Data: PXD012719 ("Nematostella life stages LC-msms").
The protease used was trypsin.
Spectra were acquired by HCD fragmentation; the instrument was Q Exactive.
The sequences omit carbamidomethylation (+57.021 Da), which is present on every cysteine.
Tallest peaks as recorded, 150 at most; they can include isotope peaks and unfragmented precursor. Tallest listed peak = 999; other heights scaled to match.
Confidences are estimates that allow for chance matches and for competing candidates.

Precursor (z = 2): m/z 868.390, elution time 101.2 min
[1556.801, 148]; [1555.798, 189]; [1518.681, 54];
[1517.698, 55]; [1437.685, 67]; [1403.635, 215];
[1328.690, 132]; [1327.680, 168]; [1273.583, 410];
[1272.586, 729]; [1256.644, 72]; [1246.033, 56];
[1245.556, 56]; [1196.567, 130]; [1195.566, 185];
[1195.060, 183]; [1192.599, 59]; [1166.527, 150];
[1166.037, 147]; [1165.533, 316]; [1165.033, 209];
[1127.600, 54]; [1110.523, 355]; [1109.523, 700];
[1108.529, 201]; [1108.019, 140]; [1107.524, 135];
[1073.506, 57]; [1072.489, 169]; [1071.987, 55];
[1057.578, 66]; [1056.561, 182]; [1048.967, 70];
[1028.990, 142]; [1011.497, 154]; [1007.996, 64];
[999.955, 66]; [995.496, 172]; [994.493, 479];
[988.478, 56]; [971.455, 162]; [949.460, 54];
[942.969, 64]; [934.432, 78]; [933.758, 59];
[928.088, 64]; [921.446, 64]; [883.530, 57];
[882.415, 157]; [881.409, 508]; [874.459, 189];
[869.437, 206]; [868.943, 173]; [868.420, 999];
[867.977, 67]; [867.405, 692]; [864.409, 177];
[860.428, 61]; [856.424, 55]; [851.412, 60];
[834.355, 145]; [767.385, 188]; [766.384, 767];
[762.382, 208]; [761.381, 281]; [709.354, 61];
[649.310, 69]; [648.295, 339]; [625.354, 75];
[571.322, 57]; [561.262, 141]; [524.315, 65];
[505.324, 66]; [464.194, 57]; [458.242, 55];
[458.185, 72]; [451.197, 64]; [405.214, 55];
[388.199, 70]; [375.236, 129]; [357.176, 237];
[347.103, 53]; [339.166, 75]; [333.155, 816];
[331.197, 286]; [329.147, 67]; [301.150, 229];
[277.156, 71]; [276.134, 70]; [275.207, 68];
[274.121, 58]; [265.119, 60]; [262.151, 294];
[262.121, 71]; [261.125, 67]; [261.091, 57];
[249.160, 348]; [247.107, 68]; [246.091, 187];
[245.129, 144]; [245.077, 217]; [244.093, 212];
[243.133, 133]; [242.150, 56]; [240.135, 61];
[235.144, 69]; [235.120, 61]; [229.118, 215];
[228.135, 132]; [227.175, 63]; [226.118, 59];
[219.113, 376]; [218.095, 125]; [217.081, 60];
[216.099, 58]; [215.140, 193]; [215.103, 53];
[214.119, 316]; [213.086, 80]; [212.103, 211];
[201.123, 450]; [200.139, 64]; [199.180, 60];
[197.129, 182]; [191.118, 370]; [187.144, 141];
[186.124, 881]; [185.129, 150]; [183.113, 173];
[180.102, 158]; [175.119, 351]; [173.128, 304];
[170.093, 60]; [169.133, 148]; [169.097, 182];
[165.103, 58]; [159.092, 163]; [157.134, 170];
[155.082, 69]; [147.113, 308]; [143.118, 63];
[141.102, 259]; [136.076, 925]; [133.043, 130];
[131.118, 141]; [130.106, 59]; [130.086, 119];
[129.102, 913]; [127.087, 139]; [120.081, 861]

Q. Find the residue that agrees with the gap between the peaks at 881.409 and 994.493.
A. The gap comes to 113.084. The residue that fits is leucine or isoleucine (L/I), residue mass 113.084.

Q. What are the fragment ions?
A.
136.076: immonium Y
120.081: immonium F
333.155: b3
766.384: y7
1272.586: y11
1109.523: y10
881.409: y8
994.493: y9
1273.583: y11 isotope
219.113: b2
191.118: a2
1110.523: y10 isotope
175.119: y1
262.151: y2
1403.635: y12
767.385: y7 isotope
995.496: y9 isotope
882.415: y8 isotope
245.129: y2-NH3
375.236: y3
709.354: y6
464.194: b4

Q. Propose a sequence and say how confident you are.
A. AFNMYDLDGNGYISR (very strong)

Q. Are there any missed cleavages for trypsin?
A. No site was missed.

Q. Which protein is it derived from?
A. EF-hand domain-containing protein (NEMVEDRAFT_v1g228321, A7RMB4), residues 104 to 118.